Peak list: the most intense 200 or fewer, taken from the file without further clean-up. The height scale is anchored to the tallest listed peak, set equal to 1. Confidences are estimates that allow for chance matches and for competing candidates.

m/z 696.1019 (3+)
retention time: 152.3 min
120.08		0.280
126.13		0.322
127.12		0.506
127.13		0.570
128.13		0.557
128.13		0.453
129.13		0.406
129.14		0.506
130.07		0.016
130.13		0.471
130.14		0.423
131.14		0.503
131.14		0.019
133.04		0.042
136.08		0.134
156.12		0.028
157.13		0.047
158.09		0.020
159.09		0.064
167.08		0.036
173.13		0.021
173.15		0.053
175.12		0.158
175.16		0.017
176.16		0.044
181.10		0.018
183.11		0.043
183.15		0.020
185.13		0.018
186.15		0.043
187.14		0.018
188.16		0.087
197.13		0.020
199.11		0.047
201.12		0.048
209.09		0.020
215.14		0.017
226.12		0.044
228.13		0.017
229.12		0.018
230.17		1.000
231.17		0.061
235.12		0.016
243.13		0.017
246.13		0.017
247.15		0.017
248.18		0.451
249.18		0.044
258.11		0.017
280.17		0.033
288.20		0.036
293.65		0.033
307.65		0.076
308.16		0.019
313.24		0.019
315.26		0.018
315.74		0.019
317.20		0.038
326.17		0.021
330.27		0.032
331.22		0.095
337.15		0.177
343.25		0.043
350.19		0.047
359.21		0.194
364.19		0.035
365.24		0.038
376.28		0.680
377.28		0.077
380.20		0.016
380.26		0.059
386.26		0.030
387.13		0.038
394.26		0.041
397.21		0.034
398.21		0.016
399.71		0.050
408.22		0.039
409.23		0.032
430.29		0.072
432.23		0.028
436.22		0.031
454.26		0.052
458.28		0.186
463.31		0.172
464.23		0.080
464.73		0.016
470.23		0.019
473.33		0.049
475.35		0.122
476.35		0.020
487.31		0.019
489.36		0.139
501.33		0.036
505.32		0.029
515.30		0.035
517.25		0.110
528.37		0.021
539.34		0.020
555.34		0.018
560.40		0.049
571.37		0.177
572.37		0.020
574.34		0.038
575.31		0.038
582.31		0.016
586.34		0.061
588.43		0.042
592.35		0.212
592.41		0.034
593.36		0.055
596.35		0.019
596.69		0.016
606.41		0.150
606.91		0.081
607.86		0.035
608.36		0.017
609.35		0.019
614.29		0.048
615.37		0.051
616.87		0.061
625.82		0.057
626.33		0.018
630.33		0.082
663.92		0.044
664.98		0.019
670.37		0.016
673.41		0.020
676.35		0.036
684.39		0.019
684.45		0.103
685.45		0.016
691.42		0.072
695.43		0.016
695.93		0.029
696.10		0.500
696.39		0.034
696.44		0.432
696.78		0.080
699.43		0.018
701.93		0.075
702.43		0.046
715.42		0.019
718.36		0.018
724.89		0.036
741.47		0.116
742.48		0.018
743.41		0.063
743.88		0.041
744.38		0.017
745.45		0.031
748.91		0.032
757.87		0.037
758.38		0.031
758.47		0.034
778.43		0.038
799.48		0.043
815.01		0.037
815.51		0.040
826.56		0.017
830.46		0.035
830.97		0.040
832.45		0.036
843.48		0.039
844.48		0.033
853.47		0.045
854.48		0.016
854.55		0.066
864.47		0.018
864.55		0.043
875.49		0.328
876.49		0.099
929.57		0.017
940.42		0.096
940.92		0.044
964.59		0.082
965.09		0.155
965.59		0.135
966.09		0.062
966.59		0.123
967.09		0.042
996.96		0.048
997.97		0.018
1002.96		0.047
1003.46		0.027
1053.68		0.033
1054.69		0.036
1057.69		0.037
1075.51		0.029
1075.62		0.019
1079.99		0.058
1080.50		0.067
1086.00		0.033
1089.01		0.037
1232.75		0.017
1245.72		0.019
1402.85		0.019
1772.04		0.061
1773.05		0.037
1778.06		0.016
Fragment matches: 376.28 -> y1 +K(tmt), 489.36 -> y2 +I, 778.43 -> y4 +C(cam)E, 875.49 -> y5 +P, 1232.75 -> y6 +K(tmt), 616.87 -> y6^2+, 673.41 -> y7^2+ +L, 1402.85 -> y8 +G, 701.93 -> y8^2+, 758.47 -> y9^2+ +L, 815.01 -> y10^2+ +L, 864.55 -> y11^2+ +V, 359.21 -> b1 +(tmt)-E, 458.28 -> b2 +V, 571.37 -> b3 +L, 684.45 -> b4 +L, 741.47 -> b5 +G, 854.55 -> b6 +L, 606.41 -> b7^2+ +K(tmt), 799.48 -> b10^2+ +PC(cam)E, 331.22 -> a1, 430.29 -> a2, 826.56 -> a6, 696.10 -> p^3+, 387.13 -> int. PC(cam)E, 528.37 -> int. GLK(tmt), 133.04 -> immonium C(cam), 230.17 -> tag ion, 126.13 -> tag reporter, 127.12 -> tag reporter, 127.13 -> tag reporter, 128.13 -> tag reporter, 128.13 -> tag reporter, 129.13 -> tag reporter, 129.14 -> tag reporter, 130.13 -> tag reporter, 130.14 -> tag reporter, 131.14 -> tag reporter, 131.14 -> tag reporter, 231.17 -> tag ion M+1, 377.28 -> y1 M+1, 572.37 -> b3 M+1, 606.91 -> b7^2+ M+1, 685.45 -> b4 M+1, 696.44 -> p^3+ M+1, 696.78 -> p^3+ M+2, 702.43 -> y8^2+ M+1, 742.48 -> b5 M+1, 815.51 -> y10^2+ M+1, 876.49 -> y5 M+1
Possible identities:
- (tmt)-EVLLGLK(tmt)PC(cam)EIK(tmt) (confidence 0.99)
PTMs: a TMT 6/10/11-plex tag on the N-terminus, a TMT 6/10/11-plex tag on K7, carbamidomethylation on C9 and a TMT 6/10/11-plex tag on K12 | Chemical formula: C87[13C]12H171N18[15N]3O24S | Calculated monoisotopic mass: 2085.2840 Da | Matched intensity: 59% | Cleavages seen: 10 of 11 | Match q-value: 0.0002 | Protein's organism: Homo sapiens | Observed mass: 2085.284 Da

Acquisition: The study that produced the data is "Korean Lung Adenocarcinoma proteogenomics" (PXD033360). The sample is from Homo sapiens. Peptides were generated by digestion with trypsin. Mass spectrometer: Q Exactive. Fragmentation method: HCD.